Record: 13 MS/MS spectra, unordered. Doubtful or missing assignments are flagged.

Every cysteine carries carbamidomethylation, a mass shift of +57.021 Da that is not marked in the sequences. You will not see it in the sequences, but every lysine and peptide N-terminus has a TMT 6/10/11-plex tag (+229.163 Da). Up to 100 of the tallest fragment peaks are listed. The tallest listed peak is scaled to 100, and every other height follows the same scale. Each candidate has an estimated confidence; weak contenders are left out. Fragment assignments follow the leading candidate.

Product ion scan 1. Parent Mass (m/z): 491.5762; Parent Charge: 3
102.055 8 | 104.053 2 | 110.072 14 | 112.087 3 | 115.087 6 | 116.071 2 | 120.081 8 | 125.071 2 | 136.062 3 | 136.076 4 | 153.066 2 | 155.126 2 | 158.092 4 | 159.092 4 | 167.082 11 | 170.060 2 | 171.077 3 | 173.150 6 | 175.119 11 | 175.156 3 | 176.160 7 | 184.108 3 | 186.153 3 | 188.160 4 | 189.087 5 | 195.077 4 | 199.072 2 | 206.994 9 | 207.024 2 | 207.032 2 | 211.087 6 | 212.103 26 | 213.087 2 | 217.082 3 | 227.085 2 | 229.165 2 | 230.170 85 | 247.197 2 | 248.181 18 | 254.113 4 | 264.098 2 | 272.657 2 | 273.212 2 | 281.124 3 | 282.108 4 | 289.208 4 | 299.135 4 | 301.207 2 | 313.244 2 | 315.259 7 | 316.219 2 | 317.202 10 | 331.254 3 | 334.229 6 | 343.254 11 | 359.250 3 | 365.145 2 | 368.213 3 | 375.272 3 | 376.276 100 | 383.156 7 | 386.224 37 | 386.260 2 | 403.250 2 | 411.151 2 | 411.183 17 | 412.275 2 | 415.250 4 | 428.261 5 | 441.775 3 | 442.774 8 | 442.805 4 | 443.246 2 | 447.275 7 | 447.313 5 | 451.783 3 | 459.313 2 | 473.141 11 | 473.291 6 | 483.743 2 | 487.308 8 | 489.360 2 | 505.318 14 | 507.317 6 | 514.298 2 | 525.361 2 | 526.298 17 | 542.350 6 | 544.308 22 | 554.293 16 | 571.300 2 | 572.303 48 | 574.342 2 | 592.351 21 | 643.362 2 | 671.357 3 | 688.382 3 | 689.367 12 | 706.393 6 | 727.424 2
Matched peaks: 376.276 = y1 | 505.318 = y2 | 592.351 = y3 | 706.393 = y4 | 317.202 = b1 | 359.250 = y1-NH3 | 487.308 = y2-H2O | 574.342 = y3-H2O | 688.382 = y4-H2O | 689.367 = y4-NH3 | 386.224 = b2-H3PO4 | 572.303 = b3-H3PO4 | 289.208 = a1 | 281.124 = int PNS-H2O | 299.135 = int PNS | 102.055 = immonium E | 159.092 = immonium W | 230.170 = tag ion
Possible identities: {"SS[+79.9663]WPNSEK": "secure, 98%"}

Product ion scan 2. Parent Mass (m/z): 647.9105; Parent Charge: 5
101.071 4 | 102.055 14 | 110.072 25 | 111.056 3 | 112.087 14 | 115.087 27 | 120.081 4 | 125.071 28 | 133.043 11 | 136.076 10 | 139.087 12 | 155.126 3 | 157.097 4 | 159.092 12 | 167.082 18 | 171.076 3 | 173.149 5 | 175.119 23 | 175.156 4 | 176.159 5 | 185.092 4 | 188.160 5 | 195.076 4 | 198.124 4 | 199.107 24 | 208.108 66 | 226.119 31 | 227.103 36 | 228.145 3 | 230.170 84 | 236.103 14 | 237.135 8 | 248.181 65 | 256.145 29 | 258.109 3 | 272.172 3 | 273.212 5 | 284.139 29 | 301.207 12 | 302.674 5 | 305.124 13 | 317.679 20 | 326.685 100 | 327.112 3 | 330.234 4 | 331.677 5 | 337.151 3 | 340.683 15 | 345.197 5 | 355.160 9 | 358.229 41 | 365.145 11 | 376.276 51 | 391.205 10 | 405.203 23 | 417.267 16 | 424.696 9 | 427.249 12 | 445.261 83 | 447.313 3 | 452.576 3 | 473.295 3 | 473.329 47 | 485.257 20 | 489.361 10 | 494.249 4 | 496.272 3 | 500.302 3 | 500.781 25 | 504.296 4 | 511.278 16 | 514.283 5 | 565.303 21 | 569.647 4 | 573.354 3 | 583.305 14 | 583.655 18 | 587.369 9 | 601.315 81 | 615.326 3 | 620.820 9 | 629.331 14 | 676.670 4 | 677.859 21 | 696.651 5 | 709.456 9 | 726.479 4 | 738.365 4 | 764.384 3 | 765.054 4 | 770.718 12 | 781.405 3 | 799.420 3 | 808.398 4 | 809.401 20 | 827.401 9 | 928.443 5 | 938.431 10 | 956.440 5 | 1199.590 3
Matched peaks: -
Possible identities: no reliable match

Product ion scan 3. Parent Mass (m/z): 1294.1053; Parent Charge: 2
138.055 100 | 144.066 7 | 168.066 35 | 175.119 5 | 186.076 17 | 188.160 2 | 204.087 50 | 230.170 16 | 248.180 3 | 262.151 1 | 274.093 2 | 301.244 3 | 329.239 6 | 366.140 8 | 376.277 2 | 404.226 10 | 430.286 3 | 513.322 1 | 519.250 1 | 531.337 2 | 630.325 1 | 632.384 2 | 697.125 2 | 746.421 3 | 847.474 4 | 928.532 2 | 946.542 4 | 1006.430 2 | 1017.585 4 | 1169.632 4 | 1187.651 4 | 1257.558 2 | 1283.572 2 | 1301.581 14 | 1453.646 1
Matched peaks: -
Possible identities: unknown

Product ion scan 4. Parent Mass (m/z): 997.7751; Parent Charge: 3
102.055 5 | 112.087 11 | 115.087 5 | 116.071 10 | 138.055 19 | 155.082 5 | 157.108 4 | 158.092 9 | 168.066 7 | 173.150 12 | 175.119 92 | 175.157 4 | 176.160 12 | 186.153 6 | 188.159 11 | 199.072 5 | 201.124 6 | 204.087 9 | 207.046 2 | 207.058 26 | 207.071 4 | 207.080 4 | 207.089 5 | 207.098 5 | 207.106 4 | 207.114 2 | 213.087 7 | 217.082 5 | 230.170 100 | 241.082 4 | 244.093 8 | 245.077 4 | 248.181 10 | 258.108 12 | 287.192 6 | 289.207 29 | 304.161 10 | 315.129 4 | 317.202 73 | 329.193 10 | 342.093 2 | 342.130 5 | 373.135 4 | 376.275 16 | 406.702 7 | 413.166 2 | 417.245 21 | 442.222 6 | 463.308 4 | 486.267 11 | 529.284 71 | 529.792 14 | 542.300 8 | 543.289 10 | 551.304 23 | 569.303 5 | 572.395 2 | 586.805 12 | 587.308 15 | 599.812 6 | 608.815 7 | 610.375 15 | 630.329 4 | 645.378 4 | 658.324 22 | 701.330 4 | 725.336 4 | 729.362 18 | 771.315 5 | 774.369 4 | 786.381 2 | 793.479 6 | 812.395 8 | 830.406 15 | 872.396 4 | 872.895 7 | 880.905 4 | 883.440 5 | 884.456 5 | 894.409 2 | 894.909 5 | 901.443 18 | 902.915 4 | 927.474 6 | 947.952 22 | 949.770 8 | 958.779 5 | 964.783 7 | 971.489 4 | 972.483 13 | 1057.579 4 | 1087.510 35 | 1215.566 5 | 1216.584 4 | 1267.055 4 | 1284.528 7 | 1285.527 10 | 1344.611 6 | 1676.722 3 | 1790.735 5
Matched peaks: -
Possible identities: unknown

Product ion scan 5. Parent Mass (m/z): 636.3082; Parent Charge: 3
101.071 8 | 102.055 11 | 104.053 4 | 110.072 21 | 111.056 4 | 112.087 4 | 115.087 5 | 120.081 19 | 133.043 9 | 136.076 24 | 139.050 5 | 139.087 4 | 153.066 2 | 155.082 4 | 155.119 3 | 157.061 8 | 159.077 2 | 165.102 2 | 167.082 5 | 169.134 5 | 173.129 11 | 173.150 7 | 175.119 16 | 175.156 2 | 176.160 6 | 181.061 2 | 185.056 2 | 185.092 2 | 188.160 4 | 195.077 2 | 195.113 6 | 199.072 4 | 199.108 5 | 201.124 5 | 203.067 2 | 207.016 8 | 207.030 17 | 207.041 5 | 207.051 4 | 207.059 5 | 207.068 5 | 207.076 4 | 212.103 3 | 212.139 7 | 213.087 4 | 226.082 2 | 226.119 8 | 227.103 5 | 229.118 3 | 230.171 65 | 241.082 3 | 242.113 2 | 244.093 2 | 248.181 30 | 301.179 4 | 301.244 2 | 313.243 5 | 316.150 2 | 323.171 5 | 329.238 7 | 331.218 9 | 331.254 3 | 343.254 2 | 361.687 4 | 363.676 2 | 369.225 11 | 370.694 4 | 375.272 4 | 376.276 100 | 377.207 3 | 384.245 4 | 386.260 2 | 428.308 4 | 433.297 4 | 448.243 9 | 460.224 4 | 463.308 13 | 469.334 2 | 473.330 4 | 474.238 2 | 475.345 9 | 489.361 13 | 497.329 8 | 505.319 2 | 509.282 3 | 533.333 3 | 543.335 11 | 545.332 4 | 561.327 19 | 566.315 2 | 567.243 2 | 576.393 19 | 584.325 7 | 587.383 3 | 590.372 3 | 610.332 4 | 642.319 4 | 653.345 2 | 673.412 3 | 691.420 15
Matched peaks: 376.276 = y1 | 489.361 = y2 | 576.393 = y3 | 691.420 = y4 | 331.218 = b1 | 673.412 = y4-H2O | 584.325 = b4-H2O | 316.150 = int SLD | 133.043 = immonium C(cam) | 230.171 = tag ion
Possible identities: {"TPSSCS[+79.9663]SSLDSIK": "outside chance, 20%", "TPSS[+79.9663]CSSSLDSIK": "outside chance, 20%", "TPSSCSS[+79.9663]SLDSIK": "outside chance, 15%", "TPS[+79.9663]SCSSSLDSIK": "outside chance, 15%"}

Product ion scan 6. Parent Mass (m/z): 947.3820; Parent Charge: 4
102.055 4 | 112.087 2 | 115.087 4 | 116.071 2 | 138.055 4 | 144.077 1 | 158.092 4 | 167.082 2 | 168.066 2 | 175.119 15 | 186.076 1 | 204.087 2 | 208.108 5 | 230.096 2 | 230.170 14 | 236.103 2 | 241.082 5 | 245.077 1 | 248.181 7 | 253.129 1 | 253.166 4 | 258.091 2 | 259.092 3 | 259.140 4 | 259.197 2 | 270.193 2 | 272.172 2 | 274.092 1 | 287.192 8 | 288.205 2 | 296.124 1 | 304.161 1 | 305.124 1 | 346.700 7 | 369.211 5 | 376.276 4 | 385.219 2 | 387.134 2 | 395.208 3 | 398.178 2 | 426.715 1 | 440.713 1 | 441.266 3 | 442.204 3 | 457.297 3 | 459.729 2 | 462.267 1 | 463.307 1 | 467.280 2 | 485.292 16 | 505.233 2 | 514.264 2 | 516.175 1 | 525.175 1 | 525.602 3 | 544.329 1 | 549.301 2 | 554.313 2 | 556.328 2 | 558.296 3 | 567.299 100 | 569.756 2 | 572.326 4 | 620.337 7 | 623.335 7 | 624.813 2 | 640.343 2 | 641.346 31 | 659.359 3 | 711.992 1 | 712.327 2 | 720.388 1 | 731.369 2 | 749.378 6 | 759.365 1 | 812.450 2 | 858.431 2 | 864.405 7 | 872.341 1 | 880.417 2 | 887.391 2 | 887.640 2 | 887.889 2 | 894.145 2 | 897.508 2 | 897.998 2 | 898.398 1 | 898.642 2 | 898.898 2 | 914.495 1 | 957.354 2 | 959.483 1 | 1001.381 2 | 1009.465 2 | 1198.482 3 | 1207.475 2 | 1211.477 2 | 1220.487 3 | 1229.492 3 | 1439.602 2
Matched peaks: -
Possible identities: no reliable match

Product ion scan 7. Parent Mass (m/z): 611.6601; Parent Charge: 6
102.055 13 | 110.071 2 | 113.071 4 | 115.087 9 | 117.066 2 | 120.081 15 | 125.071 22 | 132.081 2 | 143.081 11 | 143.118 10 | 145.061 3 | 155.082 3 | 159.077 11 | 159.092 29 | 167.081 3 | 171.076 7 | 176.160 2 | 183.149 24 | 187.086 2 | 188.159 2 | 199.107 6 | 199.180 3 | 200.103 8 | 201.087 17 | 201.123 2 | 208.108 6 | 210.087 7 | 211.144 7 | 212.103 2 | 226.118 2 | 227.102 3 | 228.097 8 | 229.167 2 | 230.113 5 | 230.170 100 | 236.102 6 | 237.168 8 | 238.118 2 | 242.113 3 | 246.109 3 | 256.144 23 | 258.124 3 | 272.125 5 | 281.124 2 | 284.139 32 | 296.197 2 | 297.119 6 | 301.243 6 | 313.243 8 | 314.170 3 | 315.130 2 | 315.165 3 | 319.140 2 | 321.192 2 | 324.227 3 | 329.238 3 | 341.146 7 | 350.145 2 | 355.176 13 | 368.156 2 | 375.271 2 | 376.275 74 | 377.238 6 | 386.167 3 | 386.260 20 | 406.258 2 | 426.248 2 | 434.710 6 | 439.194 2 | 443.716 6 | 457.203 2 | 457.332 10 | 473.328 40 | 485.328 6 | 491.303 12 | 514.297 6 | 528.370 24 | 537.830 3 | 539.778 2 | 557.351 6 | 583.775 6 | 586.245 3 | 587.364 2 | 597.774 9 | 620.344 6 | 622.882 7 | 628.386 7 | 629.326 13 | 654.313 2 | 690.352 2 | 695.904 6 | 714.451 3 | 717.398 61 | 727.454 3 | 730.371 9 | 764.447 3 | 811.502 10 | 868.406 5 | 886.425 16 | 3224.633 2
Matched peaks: -
Possible identities: unknown

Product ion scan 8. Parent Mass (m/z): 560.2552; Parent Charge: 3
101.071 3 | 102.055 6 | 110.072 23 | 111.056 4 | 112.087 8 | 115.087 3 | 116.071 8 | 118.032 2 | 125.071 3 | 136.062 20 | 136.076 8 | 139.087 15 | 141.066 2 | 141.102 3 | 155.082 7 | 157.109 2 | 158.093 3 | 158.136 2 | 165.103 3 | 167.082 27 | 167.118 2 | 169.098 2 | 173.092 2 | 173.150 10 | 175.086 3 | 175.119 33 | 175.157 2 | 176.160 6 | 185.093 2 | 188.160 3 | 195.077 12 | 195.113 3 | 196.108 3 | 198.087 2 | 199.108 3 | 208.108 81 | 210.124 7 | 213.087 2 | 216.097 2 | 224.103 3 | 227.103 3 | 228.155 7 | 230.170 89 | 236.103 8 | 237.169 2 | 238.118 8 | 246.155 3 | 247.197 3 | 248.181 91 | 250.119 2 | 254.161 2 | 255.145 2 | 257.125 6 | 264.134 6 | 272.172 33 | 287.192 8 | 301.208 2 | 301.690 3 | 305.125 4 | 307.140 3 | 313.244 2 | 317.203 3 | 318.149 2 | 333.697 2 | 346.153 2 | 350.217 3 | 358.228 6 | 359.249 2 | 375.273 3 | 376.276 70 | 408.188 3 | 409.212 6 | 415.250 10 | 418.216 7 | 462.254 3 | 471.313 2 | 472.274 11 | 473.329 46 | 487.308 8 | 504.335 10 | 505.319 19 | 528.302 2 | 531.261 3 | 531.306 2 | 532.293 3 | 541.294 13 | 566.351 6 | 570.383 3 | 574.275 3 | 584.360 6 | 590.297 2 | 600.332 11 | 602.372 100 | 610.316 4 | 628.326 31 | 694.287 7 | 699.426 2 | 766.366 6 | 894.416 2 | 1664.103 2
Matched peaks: 376.276 = y1 | 505.319 = y2 | 602.372 = y3 | 301.690 = y3++ | 699.426 = y4 | 350.217 = y4++ | 287.192 = b1 | 358.228 = b2 | 415.250 = b3 | 472.274 = b4 | 359.249 = y1-NH3 | 487.308 = y2-H2O | 584.360 = y3-H2O | 541.294 = b5-H3PO4 | 628.326 = b6-H3PO4 | 102.055 = immonium E | 230.170 = tag ion
Possible identities: {"GAGGS[+79.9663]SSS[+79.9663]PPEK": "uncertain, 55%", "GAGGSS[+79.9663]SS[+79.9663]PPEK": "outside chance, 15%", "GAGGSSS[+79.9663]S[+79.9663]PPEK": "outside chance, 10%", "GAGGS[+79.9663]SS[+79.9663]SPPEK": "outside chance, 10%"}

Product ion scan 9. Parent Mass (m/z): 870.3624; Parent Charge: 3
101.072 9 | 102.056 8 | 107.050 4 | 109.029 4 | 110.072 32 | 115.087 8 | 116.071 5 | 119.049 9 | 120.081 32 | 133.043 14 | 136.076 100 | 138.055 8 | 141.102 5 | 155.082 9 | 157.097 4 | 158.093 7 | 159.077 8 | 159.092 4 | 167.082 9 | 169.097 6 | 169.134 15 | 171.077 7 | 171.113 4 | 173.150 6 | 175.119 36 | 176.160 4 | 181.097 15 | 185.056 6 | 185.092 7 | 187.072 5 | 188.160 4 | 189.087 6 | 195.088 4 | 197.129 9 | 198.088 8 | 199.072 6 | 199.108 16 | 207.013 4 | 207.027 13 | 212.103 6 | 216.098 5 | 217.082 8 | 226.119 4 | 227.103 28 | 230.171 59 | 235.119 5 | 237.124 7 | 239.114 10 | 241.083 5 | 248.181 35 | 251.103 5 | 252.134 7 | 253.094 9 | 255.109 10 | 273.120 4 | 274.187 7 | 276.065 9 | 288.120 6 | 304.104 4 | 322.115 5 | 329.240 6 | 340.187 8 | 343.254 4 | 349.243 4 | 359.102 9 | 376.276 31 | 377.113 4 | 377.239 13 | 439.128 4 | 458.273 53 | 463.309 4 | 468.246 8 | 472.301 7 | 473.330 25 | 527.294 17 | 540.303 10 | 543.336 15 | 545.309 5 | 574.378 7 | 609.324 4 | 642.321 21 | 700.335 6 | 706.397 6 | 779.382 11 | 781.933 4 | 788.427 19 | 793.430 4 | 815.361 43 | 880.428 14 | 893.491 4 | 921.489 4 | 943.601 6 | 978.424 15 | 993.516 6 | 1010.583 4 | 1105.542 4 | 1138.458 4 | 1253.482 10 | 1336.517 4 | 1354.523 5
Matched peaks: -
Possible identities: no confident match

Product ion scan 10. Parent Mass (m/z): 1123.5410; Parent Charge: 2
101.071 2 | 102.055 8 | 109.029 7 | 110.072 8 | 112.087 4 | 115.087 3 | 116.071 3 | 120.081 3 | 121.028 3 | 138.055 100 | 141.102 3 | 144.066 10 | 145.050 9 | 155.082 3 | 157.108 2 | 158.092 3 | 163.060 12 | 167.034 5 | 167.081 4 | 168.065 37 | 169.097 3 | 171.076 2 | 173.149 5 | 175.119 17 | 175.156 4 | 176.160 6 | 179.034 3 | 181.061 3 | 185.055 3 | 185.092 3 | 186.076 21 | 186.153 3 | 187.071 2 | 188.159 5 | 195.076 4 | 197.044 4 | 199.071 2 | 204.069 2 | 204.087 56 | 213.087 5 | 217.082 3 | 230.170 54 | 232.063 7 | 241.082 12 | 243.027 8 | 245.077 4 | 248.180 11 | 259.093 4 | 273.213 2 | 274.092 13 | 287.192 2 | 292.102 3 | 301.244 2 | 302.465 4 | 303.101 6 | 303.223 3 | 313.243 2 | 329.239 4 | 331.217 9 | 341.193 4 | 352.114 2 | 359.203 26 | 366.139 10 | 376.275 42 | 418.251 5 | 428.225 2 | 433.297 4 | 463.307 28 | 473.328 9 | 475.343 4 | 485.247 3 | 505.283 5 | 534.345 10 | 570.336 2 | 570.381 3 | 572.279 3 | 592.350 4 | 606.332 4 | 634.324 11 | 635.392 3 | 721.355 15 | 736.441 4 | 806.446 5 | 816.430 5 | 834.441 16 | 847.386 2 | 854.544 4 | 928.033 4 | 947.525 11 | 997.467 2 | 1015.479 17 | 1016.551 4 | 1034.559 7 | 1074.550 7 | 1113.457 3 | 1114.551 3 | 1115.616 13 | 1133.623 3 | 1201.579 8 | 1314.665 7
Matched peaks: 175.119 = y1 | 359.203 = y3 | 1113.457 = y11 | 331.217 = b1 | 418.251 = b2 | 505.283 = b3 | 634.324 = b4 | 721.355 = b5 | 834.441 = b6 | 947.525 = b7 | 1034.559 = b8 | 1133.623 = b9 | 157.108 = y1-H2O | 158.092 = y1-NH3 | 341.193 = y3-H2O | 428.225 = y4-H3PO4 | 485.247 = y5-H3PO4 | 572.279 = y6-H3PO4 | 847.386 = y9-H3PO4 | 1015.479 = y11-H3PO4 | 1201.579 = y13-H3PO4 | 1314.665 = y14-H3PO4 | 816.430 = b6-H2O | 1016.551 = b8-H2O | 1115.616 = b9-H2O | 303.223 = a1 | 606.332 = a4 | 806.446 = a6 | 1074.550 = parent-H3PO4++ | 102.055 = immonium E | 112.087 = immonium R-NH3 | 230.170 = tag ion
Possible identities: {"TSSESIISVPASSTSGS[+79.9663]PSR": "probable, 95%"}

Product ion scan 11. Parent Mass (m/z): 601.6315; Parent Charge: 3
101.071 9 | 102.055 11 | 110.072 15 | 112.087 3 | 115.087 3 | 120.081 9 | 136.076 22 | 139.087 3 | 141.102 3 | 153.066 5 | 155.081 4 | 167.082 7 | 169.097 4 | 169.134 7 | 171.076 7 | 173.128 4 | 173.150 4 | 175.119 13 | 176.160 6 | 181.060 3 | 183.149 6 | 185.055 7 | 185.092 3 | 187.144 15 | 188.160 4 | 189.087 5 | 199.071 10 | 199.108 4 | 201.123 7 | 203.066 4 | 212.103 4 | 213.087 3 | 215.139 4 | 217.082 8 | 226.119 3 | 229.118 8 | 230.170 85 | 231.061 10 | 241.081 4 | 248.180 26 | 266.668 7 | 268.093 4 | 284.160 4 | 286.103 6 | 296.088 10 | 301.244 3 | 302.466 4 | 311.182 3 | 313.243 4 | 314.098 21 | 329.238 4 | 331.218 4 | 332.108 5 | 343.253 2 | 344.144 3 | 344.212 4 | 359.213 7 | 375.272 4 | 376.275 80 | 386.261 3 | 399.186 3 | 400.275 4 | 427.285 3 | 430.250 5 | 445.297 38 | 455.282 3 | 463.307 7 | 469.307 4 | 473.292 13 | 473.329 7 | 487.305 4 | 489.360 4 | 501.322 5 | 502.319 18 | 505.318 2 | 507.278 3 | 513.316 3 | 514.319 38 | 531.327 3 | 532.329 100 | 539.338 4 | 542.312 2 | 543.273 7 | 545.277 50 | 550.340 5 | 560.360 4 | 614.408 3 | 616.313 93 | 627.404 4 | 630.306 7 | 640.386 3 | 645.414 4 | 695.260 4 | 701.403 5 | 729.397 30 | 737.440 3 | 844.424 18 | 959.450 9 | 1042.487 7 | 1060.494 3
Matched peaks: 376.275 = y1 | 543.273 = y2 | 630.306 = y3 | 359.213 = b1 | 430.250 = b2 | 545.277 = b3 | 616.313 = b4 | 729.397 = b5 | 844.424 = b6 | 959.450 = b7 | 1060.494 = b8 | 445.297 = y2-H3PO4 | 532.329 = y3-H3PO4 | 266.668 = y3-H3PO4++ | 645.414 = y4-H3PO4 | 1042.487 = b8-H2O | 331.218 = a1 | 701.403 = a5 | 173.128 = int LS-CO | 187.144 = int TL-CO | 189.087 = int DT-CO | 199.071 = int DT-H2O | 201.123 = int LS | 203.066 = int DD-CO | 215.139 = int TL | 217.082 = int DT | 229.118 = int ID | 231.061 = int DD | 314.098 = int DDT-H2O | 332.108 = int DDT | 344.144 = int IDD | 102.055 = immonium E | 230.170 = tag ion
Possible identities: {"EADAIDDTLSS[+79.9663]K": "probable, 95%"}

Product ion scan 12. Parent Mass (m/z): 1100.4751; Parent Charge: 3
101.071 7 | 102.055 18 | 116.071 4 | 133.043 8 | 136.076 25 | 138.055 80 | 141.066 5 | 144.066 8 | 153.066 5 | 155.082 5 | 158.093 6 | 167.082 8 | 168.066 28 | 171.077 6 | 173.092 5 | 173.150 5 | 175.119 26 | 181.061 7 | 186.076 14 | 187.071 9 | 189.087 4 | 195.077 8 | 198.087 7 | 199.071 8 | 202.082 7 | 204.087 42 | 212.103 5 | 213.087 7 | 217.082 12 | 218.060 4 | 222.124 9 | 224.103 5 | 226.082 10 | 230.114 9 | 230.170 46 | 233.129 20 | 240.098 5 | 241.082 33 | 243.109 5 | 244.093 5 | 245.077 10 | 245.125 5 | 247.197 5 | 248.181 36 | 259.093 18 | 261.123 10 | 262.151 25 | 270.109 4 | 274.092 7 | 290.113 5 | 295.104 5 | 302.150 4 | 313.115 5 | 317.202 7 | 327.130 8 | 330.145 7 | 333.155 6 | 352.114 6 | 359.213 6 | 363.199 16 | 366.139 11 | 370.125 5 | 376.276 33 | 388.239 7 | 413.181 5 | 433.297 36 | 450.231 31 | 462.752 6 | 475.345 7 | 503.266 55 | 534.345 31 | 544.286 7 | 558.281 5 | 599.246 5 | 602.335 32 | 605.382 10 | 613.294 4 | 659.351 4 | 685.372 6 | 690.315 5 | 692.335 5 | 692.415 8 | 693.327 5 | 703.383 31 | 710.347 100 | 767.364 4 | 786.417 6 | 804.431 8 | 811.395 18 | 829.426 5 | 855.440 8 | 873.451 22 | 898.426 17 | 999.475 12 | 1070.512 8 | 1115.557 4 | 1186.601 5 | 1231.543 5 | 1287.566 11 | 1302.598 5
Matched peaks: -
Possible identities: unknown

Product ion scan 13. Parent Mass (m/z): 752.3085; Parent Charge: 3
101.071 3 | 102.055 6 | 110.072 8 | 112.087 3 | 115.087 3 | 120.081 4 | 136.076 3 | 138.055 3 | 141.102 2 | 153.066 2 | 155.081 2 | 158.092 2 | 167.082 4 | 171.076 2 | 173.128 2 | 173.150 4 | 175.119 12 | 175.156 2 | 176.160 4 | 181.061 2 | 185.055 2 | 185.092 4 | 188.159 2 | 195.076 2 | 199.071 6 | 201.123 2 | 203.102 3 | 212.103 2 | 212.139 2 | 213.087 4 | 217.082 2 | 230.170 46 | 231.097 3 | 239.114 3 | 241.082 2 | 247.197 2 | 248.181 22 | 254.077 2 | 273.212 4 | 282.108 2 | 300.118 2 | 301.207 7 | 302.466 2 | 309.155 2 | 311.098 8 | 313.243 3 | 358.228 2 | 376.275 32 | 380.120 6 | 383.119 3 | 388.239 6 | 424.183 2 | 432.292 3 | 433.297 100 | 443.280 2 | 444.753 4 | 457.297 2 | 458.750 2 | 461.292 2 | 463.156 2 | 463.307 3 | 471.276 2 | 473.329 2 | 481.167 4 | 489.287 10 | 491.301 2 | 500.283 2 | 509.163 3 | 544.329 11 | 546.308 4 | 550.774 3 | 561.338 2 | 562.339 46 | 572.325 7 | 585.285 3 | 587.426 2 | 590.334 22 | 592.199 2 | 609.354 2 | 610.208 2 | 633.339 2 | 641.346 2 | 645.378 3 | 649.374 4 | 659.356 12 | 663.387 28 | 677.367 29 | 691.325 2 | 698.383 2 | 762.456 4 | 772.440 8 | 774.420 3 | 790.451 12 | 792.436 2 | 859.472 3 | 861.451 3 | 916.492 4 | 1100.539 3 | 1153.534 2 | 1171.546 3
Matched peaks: 376.275 = y1 | 433.297 = y2 | 562.339 = y3 | 663.387 = y4 | 792.436 = y5 | 301.207 = b1 | 388.239 = b2 | 489.287 = b3 | 590.334 = b4 | 677.367 = b5 | 790.451 = b6 | 544.329 = y3-H2O | 645.378 = y4-H2O | 774.420 = y5-H2O | 861.451 = y6-H3PO4 | 471.276 = b3-H2O | 572.325 = b4-H2O | 659.356 = b5-H2O | 772.440 = b6-H2O | 859.472 = b7-H3PO4 | 916.492 = b8-H3PO4 | 273.212 = a1 | 461.292 = a3 | 649.374 = a5 | 762.456 = a6 | 173.128 = int SL-CO | 185.092 = int TT-H2O | 201.123 = int SL | 203.102 = int TT | 213.087 = int ET-H2O | 231.097 = int ET | 102.055 = immonium E | 230.170 = tag ion
Possible identities: {"ASTTSLS[+79.9663]GS[+79.9663]DS[+79.9663]ETEGK": "secure, 99%"}

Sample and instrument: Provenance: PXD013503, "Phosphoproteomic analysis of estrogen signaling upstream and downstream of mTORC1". Organism(s): Homo sapiens. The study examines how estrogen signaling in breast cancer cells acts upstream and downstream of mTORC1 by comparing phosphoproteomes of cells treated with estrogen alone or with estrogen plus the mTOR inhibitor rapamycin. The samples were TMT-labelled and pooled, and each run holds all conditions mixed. Data were collected on Q Exactive.